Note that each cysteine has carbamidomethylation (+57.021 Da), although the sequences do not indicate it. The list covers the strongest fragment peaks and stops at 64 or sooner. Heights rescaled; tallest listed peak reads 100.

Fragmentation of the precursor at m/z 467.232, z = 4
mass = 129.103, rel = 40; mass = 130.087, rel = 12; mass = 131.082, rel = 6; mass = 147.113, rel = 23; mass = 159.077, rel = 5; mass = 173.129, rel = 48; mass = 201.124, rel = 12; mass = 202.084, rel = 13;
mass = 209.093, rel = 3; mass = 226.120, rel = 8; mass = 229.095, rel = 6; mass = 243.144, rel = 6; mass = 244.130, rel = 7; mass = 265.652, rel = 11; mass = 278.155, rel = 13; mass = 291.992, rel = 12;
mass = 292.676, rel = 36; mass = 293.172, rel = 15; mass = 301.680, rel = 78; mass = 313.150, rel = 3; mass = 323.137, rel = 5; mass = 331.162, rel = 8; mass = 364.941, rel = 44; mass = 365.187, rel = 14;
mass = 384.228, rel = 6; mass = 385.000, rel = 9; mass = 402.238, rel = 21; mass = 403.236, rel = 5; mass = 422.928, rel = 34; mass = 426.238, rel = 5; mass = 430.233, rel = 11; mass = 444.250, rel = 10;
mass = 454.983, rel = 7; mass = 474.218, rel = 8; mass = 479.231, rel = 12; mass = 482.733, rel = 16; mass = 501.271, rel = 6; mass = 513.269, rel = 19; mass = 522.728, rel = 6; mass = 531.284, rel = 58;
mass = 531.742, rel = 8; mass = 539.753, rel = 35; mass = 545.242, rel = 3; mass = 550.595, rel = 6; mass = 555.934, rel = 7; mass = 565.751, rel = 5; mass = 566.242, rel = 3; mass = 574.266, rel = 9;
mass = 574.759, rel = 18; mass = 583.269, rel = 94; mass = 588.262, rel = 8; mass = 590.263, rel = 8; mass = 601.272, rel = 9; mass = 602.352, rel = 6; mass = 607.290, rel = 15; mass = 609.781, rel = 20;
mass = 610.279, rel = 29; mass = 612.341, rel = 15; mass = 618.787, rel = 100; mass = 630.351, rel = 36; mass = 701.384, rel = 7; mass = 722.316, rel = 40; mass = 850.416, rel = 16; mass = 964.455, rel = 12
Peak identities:
147.11: y1
278.16: y2
365.19: y3
479.23: y4
607.29: y5
722.32: y6
850.42: y7
964.46: y8
482.73: y8(2+)
539.75: y9(2+)
583.27: y10(2+)
618.79: y11(2+)
555.93: y15(3+)
201.12: b2
444.25: b4
531.28: b5
630.35: b6
701.38: b7
129.10: y1-18
130.09: y1-17
590.26: y5-17
474.22: y8-17(2+)
574.27: y10-18(2+)
574.76: y10-17(2+)
609.78: y11-18(2+)
610.28: y11-17(2+)
426.24: b4-18
513.27: b5-18
612.34: b6-18
173.13: a2
602.35: a6
131.08: int AS-28
159.08: int AS
202.08: int SN
229.10: int NN
243.14: int NK
244.13: int KD
313.15: int KDS-18
331.16: int KDS
430.23: int KDSV
Call: SLKDSVASNNKDQNSMK (confidence 99%)
Modified residues: none
Molecular formula: C74H128N24O30S
Backbone bonds with an ion: 14 of 16
Measured neutral mass: 1864.899 Da
Order taken from the database: S1-L2, K3-D4

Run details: The biological material was derived from Homo sapiens. The enzyme used for digestion was trypsin. Fragmentation mode: HCD.